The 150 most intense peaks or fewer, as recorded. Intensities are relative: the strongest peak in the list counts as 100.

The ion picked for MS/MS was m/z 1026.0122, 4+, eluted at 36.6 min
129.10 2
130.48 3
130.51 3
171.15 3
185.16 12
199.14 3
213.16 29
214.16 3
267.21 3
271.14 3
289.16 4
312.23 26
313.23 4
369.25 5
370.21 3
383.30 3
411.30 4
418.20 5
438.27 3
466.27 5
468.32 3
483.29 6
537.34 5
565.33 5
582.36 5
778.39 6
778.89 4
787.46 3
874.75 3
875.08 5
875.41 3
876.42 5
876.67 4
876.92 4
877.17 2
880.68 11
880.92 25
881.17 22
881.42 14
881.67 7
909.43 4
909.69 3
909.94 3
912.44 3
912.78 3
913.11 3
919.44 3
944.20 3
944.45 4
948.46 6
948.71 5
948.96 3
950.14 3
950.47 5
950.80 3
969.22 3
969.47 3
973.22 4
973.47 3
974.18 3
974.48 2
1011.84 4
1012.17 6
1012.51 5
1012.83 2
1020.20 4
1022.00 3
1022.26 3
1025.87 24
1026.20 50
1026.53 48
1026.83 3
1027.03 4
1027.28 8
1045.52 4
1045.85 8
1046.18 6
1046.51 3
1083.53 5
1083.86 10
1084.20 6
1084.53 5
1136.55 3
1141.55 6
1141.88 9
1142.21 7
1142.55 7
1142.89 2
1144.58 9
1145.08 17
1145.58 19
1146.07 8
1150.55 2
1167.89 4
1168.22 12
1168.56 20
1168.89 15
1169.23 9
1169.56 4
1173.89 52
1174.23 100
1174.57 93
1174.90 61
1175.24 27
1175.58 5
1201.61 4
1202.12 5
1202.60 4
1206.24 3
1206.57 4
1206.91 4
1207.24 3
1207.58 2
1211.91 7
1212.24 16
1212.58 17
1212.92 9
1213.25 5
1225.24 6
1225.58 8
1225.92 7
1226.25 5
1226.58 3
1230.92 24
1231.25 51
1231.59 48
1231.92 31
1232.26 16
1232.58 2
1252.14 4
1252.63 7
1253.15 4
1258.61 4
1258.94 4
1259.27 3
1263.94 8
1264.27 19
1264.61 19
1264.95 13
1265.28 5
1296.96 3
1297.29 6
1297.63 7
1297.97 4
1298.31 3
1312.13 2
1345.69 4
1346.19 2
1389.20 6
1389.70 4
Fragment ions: 289.16 y2 +NR; 418.20 y3 +E; 778.39 y12++; 874.75 y23+++; 912.44 y24+++ +I; 950.14 y25+++ +L; 1011.84 y27+++ +NA; 1045.52 y28+++ +T; 1083.53 y29+++ +N; 1141.55 y30+++ +C(+71.04); 1173.89 y31+++ +P; 1211.91 y32+++ +N; 1230.92 y33+++ +G; 1263.94 y34+++ +V; 1296.96 y35+++ +V; 213.16 b2 +VL; 312.23 b3 +V; 411.30 b4 +V; 468.32 b5 +G; 582.36 b6 +N; 950.47 b27+++; 919.44 y15-NH3++; 565.33 b6-NH3; 185.16 a2; 383.30 a4; 171.15 int VV-CO; 199.14 int VV; 271.14 int VGN; 369.25 int LVVG; 370.21 int VVGN; 214.16 b2 13C; 313.23 b3 13C; 778.89 y12++ 13C; 875.08 y23+++ 13C; 875.41 y23+++ 13C2; 912.78 y24+++ 13C; 913.11 y24+++ 13C2; 950.80 b27+++ 13C; 1012.17 y27+++ 13C; 1012.51 y27+++ 13C2; 1012.83 y27+++ 13C3; 1045.85 y28+++ 13C; 1046.18 y28+++ 13C2; 1046.51 y28+++ 13C3; 1083.86 y29+++ 13C; 1084.20 y29+++ 13C2; 1084.53 y29+++ 13C3; 1141.88 y30+++ 13C; 1142.21 y30+++ 13C2; 1142.55 y30+++ 13C3; 1174.23 y31+++ 13C; 1174.57 y31+++ 13C2; 1174.90 y31+++ 13C3; 1212.24 y32+++ 13C; 1212.58 y32+++ 13C2; 1212.92 y32+++ 13C3; 1231.25 y33+++ 13C; 1231.59 y33+++ 13C2; 1231.92 y33+++ 13C3; 1264.27 y34+++ 13C; 1264.61 y34+++ 13C2; 1264.95 y34+++ 13C3; 1297.29 y35+++ 13C; 1297.63 y35+++ 13C2; 1297.97 y35+++ 13C3
Suggested sequence: VLVVGNPC(+71.04)NTNALIAMHNASGVPSDRFFAMTRLDENR
Probability correct: 0.75
Other contenders: anything else (prob. 0.25)
Precursor neutral mass: 4100.020 Da

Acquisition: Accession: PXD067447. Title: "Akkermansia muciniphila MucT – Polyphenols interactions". The sample originates from Akkermansia muciniphila ATCC BAA-835. The digestion used trypsin. These are HCD spectra acquired on Orbitrap Exploris 480.